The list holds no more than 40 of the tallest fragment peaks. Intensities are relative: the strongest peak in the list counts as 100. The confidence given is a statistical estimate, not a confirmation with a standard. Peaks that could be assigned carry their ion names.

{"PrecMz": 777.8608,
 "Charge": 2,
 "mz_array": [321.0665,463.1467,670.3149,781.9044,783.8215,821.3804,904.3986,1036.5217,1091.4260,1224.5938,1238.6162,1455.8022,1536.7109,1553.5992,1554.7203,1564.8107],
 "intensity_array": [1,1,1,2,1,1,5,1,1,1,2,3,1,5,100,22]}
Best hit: no peptide assigned
Neutral mass: 1553.707 Da

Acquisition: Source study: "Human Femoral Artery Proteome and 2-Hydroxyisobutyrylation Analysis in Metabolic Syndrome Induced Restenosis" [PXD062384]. Sample origin: Homo sapiens. The proteins underwent trypsin digestion. The mass spectrometer used for acquisition was timsTOF Pro. Charge deconvolution was applied to those fragments whose charge was readable.